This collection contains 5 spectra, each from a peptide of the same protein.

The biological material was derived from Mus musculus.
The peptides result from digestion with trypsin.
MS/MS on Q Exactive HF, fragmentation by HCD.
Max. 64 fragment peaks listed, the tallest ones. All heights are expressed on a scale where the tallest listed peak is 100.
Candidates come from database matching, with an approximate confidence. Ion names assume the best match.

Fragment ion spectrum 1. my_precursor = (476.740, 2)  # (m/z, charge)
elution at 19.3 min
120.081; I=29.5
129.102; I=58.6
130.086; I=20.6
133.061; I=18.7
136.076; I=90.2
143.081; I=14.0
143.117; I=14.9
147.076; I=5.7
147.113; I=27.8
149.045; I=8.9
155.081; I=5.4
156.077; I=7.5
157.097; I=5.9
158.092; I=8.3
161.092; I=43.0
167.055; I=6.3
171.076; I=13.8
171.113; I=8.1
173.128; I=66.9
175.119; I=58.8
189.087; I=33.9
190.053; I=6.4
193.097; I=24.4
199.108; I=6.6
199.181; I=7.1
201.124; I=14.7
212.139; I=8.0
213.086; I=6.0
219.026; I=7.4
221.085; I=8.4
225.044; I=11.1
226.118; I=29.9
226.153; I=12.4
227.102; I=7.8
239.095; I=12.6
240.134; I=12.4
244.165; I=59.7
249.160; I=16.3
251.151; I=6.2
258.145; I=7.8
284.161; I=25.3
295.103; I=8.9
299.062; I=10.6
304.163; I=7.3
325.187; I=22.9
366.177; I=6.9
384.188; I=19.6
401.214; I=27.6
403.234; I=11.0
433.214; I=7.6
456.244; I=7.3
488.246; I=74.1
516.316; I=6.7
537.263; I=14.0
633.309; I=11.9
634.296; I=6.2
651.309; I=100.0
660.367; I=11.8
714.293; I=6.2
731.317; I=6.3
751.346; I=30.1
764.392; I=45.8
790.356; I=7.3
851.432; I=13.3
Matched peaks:
175.119: y1
304.163: y2
401.214: y3
488.246: y4
651.309: y5
764.392: y6
851.432: y7
189.087: b2
158.092: y1-NH3
384.188: y3-NH3
171.076: b2-H2O
284.161: b3-H2O
161.092: a2
173.128: int(SL-CO)
199.108: int(PE-CO)
201.124: int(SL)
227.102: int(PE)
136.076: immonium Y
Plausible peptides:
#1 TSLYSPER (prob. 99%)

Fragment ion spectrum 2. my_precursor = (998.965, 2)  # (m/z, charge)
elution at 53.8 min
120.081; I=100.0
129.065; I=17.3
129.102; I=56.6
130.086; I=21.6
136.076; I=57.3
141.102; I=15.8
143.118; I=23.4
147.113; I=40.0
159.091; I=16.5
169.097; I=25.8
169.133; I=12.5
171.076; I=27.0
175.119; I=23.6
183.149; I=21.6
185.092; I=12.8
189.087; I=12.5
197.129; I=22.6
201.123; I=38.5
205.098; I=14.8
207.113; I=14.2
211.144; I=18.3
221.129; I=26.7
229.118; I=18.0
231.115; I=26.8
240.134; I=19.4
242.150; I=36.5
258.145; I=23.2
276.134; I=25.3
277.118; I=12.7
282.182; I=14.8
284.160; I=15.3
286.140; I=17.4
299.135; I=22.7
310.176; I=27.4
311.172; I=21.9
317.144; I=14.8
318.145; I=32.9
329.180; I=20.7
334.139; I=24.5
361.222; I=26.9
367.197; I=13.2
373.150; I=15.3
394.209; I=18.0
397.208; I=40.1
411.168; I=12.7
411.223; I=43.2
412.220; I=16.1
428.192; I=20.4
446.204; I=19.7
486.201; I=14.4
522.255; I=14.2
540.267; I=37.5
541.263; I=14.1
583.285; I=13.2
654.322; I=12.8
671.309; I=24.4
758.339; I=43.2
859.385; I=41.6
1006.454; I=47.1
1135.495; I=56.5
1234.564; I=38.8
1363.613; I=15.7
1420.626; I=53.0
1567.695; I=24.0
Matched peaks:
147.113: y1
310.176: y2
411.223: y3
540.267: y4
671.309: y5
758.339: y6
859.385: y7
1006.454: y8
1135.495: y9
1234.564: y10
1363.613: y11
1420.626: y12
1567.695: y13
129.065: b2
242.150: b3
329.180: b4
129.102: y1-H2O
130.086: y1-NH3
522.255: y4-H2O
311.172: b4-H2O
412.220: b5-H2O
171.076: int(ST-H2O)
189.087: int(ST)
201.123: int(IS)
205.098: int(FG)
229.118: int(EV)
240.134: int(GIS-H2O)
258.145: int(GIS)
277.118: int(EF)
286.140: int(GEV)
334.139: int(FGE)
120.081: immonium F
136.076: immonium Y
Plausible peptides:
#1 AGISTFGEVEFTSMETYK (prob. 99%)

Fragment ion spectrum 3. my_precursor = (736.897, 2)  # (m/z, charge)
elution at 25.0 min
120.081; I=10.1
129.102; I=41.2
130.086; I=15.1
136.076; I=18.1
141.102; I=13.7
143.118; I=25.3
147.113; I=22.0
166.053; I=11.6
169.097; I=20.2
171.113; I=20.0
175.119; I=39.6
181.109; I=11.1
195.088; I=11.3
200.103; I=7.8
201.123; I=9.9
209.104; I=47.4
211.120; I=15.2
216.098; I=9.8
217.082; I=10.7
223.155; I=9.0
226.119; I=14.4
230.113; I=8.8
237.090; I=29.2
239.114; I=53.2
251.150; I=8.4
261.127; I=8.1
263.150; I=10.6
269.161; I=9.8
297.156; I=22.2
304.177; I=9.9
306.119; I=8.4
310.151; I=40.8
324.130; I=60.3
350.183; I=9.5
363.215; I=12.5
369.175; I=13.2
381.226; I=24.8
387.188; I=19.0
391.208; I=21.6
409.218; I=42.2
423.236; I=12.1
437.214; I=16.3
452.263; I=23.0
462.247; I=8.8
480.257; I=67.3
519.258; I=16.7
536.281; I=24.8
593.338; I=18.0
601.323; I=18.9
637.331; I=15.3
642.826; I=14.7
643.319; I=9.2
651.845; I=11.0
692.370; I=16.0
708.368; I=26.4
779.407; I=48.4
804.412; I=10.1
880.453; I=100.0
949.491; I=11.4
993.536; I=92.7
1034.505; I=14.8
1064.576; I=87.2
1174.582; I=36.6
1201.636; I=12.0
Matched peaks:
175.119: y1
536.281: y4
637.331: y5
708.368: y6
779.407: y7
880.453: y8
993.536: y9
1064.576: y10
1201.636: y11
601.323: y11^2
651.845: y12^2
171.113: b2
409.218: b4
480.257: b5
593.338: b6
519.258: y4-NH3
692.370: y13-H2O^2
391.208: b4-H2O
462.247: b5-H2O
143.118: a2
381.226: a4
452.263: a5
181.109: int(HA-CO)
201.123: int(VT)
209.104: int(HA)
211.120: int(TH-CO)
239.114: int(TH)
310.151: int(THA)
423.236: int(THAL)
136.076: immonium Y
Plausible peptides:
#1 AVTHALTAATPYTR (prob. 99%)

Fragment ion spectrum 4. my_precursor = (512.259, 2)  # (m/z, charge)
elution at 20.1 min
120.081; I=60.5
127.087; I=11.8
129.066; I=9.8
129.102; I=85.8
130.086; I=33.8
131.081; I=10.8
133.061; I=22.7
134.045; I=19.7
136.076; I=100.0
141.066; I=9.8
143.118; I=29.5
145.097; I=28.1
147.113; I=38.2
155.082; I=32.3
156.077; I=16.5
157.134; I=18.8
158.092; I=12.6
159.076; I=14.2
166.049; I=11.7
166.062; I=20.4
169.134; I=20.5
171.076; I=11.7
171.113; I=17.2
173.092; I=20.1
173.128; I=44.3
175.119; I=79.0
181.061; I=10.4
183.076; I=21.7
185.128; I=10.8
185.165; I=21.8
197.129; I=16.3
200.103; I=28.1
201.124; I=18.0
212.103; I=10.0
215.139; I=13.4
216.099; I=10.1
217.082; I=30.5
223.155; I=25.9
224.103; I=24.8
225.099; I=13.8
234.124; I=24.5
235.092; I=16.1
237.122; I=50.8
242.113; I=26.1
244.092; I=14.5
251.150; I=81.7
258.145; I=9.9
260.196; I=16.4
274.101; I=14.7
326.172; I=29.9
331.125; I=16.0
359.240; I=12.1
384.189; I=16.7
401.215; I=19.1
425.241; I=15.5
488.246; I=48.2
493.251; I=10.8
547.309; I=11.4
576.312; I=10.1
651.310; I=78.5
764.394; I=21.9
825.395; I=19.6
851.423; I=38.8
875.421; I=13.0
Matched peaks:
175.119: y1
401.215: y3
488.246: y4
651.310: y5
764.394: y6
851.423: y7
173.092: b2
158.092: y1-NH3
384.189: y3-NH3
155.082: b2-H2O
242.113: b3-H2O
145.097: a2
136.076: immonium Y
Plausible peptides:
#1 ATSLYSPER (prob. 99%)

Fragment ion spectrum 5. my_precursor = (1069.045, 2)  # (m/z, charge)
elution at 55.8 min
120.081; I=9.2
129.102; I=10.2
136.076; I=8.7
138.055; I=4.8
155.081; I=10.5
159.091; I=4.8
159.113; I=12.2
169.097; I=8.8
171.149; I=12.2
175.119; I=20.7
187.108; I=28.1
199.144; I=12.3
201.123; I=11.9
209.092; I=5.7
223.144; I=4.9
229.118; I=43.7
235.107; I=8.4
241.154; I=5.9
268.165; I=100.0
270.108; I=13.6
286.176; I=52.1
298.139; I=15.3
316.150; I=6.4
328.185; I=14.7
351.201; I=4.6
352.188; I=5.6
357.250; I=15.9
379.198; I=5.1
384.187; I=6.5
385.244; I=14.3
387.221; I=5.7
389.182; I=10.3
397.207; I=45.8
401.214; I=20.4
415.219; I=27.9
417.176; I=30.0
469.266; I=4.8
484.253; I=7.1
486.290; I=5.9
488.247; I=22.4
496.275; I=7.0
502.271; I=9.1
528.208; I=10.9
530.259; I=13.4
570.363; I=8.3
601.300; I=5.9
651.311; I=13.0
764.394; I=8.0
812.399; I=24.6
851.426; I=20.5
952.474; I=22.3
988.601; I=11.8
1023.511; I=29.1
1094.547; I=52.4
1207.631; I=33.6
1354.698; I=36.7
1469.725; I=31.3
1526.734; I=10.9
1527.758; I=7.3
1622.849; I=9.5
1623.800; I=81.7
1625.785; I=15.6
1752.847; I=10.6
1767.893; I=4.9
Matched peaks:
175.119: y1
401.214: y3
488.247: y4
651.311: y5
764.394: y6
851.426: y7
952.474: y8
1023.511: y9
1094.547: y10
1207.631: y11
1354.698: y12
1469.725: y13
1526.734: y14
1623.800: y15
812.399: y15^2
1752.847: y16
187.108: b2
286.176: b3
385.244: b4
384.187: y3-NH3
169.097: b2-H2O
268.165: b3-H2O
496.275: b5-H2O
159.113: a2
357.250: a4
155.081: int(PG)
171.149: int(VV-CO)
199.144: int(VV)
201.123: int(SL)
229.118: int(VE)
270.108: int(PGN[Deamidated])
328.185: int(VVE)
415.219: int(SVVE)
417.176: int(PGN[Deamidated]F)
530.259: int(PGN[Deamidated]FI)
601.300: int(PGN[Deamidated]FIA)
120.081: immonium F
136.076: immonium Y
Plausible peptides:
#1 VSVVEPGN[Deamidated]FIAATSLYSPER (prob. 99%)

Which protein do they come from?
D-beta-hydroxybutyrate dehydrogenase, mitochondrial (Bdh1, Q80XN0).

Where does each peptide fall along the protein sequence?
AGISTFGEVEFTSMETYK (145-162), VSVVEPGNFIAATSLYSPER (233-252), ATSLYSPER (244-252), TSLYSPER (245-252), AVTHALTAATPYTR (301-314).

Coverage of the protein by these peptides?
Together they cover 52 out of 343 residues (15%).